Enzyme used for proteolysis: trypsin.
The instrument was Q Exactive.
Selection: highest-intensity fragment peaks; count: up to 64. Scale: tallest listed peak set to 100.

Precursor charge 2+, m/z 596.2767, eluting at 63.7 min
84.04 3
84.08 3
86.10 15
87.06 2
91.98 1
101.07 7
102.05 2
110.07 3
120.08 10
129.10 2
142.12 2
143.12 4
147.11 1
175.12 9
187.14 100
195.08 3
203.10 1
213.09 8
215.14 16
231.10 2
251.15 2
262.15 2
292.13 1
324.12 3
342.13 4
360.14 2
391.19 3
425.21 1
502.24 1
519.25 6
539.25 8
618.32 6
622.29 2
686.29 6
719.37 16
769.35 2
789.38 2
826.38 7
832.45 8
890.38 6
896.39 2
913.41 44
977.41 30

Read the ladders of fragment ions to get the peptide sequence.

Taking the precursor at m/z 596.2767 with its charge of 2+, we get a neutral mass of 1190.539 Da.

In the y series, reading runs from the C-terminus and begins at water plus a proton (19.018):
y1 175.12: +156.10 = R
y2 262.15: +87.03 = S
y3 425.21: +163.06 = Y
y4 539.25: +114.04 = N
y5 686.29: +147.04 = M(+15.99)
y7 890.38: +204.09 = maybe F + G; order not shown
y8 977.41: +87.03 = S
Step from the final y ion to the whole peptide (MH+): 214.14 = maybe L/I + T; order not shown

Putting the steps together: <gap 214.14>S<gap 204.09>M[+15.9949]NYSR. This is not a full sequence.

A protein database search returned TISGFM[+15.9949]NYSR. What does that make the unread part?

TI weighs 214.132, for the gap of 214.14.
GF weighs 204.090, for the gap of 204.09.
The whole peptide comes to 1190.539 Da, against 1190.539 measured.

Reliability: secure
Matched peaks:
- 86.10: Imm-L/I
- 87.06: Imm-N
- 120.08: Imm-F
- 175.12: y1
- 187.14: a2
- 215.14: b2
- 262.15: y2
- 292.13: int(SGF)
- 425.21: y3
- 539.25: y4
- 622.29: y5-CH4SO
- 686.29: y5
- 769.35: y6-CH4SO
- 826.38: y7-CH4SO
- 890.38: y7
- 913.41: y8-CH4SO
- 977.41: y8